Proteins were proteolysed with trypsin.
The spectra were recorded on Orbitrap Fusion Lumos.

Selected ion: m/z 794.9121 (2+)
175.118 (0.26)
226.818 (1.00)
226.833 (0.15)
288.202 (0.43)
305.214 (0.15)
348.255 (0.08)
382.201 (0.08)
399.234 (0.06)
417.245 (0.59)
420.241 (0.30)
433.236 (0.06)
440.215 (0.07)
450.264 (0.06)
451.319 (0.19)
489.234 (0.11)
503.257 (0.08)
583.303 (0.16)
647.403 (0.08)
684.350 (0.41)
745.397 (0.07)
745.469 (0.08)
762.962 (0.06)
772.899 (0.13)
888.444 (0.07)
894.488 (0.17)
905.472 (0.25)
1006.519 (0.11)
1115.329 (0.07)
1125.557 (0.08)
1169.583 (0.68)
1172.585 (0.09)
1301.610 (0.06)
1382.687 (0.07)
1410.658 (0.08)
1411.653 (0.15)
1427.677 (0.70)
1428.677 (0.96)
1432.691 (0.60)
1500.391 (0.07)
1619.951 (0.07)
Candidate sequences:
* [+304.2071]-DYTPLYDELR | almost certain
Mods: a TMTpro tag on the N-terminus
Formula: C66[13C]7H110N14[15N]2O23
Precursor mass error: -0.6 ppm
Cleavages seen: 7 of 9
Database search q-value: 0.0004
Order taken from the database: P4-L5, Y6-D7
Explained peaks:
ion	m/z
y1+	175.12
y2+	288.20
intact tag	305.21
y3-H2O+	399.23
y3+	417.25
b1+	420.24
internal PLYD	489.23
b2+	583.30
b3+	684.35
y7-NH3+	888.44
b5+	894.49
y7+	905.47
y8+	1006.52
y9+	1169.58
b7+	1172.59
b8+	1301.61